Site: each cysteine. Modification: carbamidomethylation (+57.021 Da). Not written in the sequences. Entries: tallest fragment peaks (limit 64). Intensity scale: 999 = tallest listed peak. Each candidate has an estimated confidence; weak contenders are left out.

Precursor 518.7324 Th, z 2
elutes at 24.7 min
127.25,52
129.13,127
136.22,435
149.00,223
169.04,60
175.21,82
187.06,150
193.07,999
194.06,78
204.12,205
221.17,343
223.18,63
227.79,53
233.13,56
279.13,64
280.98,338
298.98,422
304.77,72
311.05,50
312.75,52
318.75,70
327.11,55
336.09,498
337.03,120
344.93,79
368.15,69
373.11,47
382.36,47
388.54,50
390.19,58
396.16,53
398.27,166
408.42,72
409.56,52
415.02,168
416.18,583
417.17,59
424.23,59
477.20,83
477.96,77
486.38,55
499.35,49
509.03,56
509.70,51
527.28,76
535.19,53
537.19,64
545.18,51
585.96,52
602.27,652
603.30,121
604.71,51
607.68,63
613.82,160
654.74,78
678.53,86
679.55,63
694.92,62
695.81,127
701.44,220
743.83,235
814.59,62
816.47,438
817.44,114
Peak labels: 204.12 y2 +GK, 416.18 y4 +PD, 545.18 y5 +E, 602.27 y6 +G, 701.44 y7 +V, 816.47 y8 +D, 221.17 b2 +GY, 336.09 b3 +D, 129.13 y1-18, 187.06 y2-17, 398.27 y4-18, 527.28 y5-18, 193.07 a2, 136.22 imm. Y, 603.30 y6 isotope, 817.44 y8 isotope
Leading candidate: GYDVGEPDGK
Assignment confidence: 99%
Alternative assignments: none close
Calculated monoisotopic mass: 1035.4509 Da; Mass error: -0.6 ppm; Share of listed intensity explained: 55%; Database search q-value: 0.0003

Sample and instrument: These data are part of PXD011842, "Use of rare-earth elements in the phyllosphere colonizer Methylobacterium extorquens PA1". Biological source: Methylorubrum extorquens PA1. Cells lysed in 8 M urea by sonication, reduced with TCEP, alkylated with iodoacetamide, trypsin-digested, C18-desalted; nanoLC on a 50 cm EASY-Spray C18 column, Orbitrap Fusion DDA top-speed with HCD and ion-trap MS2. Sample conditions: strain: PA1; material: bacterial cells. For digestion, trypsin was used. Note that the data were acquired on Orbitrap Fusion with HCD fragmentation. Low-resolution MS/MS; allow 0.5 m/z on fragment masses.